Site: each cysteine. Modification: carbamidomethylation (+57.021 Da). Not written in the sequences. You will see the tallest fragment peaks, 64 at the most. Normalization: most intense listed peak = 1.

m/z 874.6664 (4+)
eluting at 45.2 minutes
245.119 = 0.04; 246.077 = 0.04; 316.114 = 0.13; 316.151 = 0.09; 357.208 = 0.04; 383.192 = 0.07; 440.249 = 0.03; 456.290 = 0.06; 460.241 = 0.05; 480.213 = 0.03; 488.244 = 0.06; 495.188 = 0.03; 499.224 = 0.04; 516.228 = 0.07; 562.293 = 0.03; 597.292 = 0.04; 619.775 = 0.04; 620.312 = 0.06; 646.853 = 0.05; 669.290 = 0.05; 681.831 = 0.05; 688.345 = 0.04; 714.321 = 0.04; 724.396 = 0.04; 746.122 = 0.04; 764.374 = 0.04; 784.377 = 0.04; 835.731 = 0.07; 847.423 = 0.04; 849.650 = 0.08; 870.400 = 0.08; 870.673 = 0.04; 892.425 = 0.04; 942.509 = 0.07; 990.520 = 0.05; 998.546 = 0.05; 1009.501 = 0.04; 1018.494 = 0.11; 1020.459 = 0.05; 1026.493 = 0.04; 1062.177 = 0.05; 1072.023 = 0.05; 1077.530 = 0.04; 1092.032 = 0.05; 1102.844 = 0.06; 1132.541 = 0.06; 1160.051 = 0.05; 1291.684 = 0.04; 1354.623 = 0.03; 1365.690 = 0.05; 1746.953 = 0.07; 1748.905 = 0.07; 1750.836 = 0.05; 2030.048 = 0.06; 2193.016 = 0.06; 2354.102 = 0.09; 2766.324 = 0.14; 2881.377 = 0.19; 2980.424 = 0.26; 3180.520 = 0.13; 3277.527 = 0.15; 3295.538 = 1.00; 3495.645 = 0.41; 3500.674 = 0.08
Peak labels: 1020.459 [y9], 1160.051 [y19 2+], 2766.324 [y23], 2881.377 [y24], 2980.424 [y25], 3180.520 [y27], 3295.538 [y28], 316.151 [b3], 516.228 [b5], 1072.023 [b19 2+], 3277.527 [y28-H2O], 597.292 [b6-H2O], 870.400 [parent-NH3 4+], 3495.645 [parent], 316.114 [int. DEA]
Putative peptide: TVDEAVDYVNAHDRPLALYWFGTDEAEKDR (probable, 90%)
Modifications: none
Chemical formula: C155H227N41O52
Monoisotopic mass: 3494.6379 Da
Precursor mass error: -0.4 ppm
Protein: Probable coniferyl aldehyde dehydrogenase (calB, Q9A777)
Residues: 372-401
Taxon: Caulobacter vibrioides
Order not shown by the fragments: T1-V2, E4-A5, Y8-A11, H12-Y19, W20-F21, G22-R30

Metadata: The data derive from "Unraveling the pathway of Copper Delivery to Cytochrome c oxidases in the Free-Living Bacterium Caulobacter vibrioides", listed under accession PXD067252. Taxon: Caulobacter vibrioides NA1000. Proteolysis: trypsin. The instrument used was timsTOF Pro.